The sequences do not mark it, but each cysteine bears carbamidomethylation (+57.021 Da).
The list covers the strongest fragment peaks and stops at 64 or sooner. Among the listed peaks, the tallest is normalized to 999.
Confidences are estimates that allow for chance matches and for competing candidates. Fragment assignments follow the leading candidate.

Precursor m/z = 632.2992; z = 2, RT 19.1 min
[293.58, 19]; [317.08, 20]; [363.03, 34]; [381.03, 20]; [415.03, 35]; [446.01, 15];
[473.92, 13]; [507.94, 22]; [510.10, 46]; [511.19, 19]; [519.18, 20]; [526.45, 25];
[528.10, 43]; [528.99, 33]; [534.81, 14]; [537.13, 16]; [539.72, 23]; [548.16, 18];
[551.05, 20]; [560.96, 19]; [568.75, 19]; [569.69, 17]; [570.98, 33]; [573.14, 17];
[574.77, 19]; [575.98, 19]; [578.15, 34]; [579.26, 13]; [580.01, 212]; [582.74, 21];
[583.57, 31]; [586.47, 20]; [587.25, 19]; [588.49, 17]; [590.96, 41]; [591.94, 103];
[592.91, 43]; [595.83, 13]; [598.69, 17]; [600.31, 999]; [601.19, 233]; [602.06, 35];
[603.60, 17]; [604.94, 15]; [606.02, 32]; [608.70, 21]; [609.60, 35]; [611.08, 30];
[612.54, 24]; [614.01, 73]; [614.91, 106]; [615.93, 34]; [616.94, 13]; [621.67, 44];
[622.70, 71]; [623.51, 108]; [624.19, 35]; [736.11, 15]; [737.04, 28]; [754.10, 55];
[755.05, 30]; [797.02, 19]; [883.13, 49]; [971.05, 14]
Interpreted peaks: y3-18 = 363.03; b3 = 415.03; b4 = 528.10; b6 = 754.10; b6 13C = 755.05; b7 = 883.13
Candidates: {"REEIPEESM(+15.99)K": "90%"}
PTMs: oxidation on M9 | Precursor error: +2.0 ppm | Matched intensity: 7% | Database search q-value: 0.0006 | Observed mass: 1262.584 Da | Order not fixed by the main ion series: R1-E3, P5-E6, S8-K10

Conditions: Digestion of the proteins employed trypsin. The fragmentation method was CID. The fragment scans are low resolution (about ±0.5 m/z).